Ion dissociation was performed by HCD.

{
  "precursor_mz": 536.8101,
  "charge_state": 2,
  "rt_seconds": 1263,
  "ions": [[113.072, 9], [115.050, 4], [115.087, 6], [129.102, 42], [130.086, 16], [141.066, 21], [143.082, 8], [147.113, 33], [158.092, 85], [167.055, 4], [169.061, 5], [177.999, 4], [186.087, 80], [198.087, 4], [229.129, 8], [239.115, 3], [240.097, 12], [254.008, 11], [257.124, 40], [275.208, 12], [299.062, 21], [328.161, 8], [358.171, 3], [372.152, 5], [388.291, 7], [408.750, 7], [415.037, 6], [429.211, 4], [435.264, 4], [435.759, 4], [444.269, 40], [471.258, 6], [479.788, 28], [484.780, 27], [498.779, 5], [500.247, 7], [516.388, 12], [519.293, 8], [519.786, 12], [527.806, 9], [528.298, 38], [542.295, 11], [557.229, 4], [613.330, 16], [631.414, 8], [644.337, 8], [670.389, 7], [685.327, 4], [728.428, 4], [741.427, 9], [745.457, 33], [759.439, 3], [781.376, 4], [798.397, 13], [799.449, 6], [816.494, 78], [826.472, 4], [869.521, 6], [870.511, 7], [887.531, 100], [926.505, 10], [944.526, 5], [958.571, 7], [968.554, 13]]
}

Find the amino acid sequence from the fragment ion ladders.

The neutral mass is 1071.606 Da for the 2+ precursor at m/z 536.8101.

For the y series, read from the C-terminus and start from water plus a proton (19.018):
y1 147.113: +128.095 = K
y2 275.208: +128.095 = K
y3 388.291: +113.083 = L/I
y4 516.388: +128.097 = K
y5 631.414: +115.026 = D
y6 745.457: +114.043 = N
y7 816.494: +71.037 = A
y8 887.531: +71.037 = A
y9 958.571: +71.040 = A
Last y -> MH+ (whole peptide): 114.04 = N

In the b series, reading runs from the N-terminus and begins at a proton (1.007):
b2 186.087: +185.080 = a gap, perhaps A + N, or G + Q
b3 257.124: +71.037 = A
b4 328.161: +71.037 = A
b6 557.229: +229.068 = a gap, perhaps D + N
b7 685.327: +128.098 = K
b9 926.505: +241.178 = a gap, perhaps K + L/I
The whole peptide (MH+ - H2O) lies 128.10 above the last b ion, matching K

Calculated mass 1071.604 Da; matched peptide NAAANDKLKK. These steps cannot tell L from I.

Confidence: 99%
Assigned peaks:
115.087	int. AA-CO
129.102	y1-H2O
130.086	y1-NH3
143.082	int. AA
147.113	y1
158.092	a2
169.061	b2-NH3
186.087	b2
229.129	a3
239.115	b3-H2O
240.097	b3-NH3
257.124	b3
275.208	y2
328.161	b4
358.171	int. NDK
372.152	int. AAND
388.291	y3
408.750	y7++
429.211	int. ANDK
435.264	y8-H2O++
435.759	y8-NH3++
444.269	y8++
471.258	int. NDKL
479.788	y9++
516.388	y4
527.806	prec-H2O++
528.298	prec-NH3++
557.229	b6
631.414	y5
685.327	b7
728.428	y6-NH3
745.457	y6
781.376	b8-NH3
816.494	y7
869.521	y8-H2O
870.511	y8-NH3
887.531	y8
926.505	b9
958.571	y9